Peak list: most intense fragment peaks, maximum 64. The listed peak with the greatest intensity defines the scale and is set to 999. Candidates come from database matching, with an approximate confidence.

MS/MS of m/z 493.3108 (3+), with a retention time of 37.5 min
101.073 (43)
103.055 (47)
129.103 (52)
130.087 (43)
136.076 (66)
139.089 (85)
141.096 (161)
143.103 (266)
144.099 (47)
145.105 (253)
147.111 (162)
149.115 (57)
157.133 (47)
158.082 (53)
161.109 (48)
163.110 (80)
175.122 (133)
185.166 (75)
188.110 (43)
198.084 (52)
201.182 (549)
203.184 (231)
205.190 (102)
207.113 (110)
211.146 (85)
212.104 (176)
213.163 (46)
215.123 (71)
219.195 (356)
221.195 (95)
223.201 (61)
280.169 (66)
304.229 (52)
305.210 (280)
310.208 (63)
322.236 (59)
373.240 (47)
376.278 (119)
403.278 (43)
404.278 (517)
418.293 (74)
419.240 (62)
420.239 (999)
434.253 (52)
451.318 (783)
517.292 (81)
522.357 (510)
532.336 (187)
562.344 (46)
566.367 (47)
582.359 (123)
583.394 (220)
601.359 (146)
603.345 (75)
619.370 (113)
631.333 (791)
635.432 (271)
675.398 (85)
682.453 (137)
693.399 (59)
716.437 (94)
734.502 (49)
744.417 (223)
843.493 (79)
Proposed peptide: (+304.21)-DPNIVIAK(+304.21)
Assignment confidence: confident, 99%
Explained intensity: 40%
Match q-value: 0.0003
Protein match: Protein disulfide-isomerase A3 (PDIA3, P30101)
Location: 426-433
Taxon: Homo sapiens
Observed mass: 1476.911 Da
Ions assigned: 305.21: cleaved tag; 420.24: b1; 451.32: y1; 517.29: b2; 522.36: y2; 603.35: a3; 631.33: b3; 635.43: y3; 734.50: y4; 744.42: b4; 843.49: b5

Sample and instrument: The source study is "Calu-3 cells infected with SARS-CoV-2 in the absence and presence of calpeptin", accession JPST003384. The biological source of the sample is Homo sapiens. Sample details: strain: Calu-3; material: cells. Cleavage enzyme: trypsin. Source instrument: TripleTOF 5600.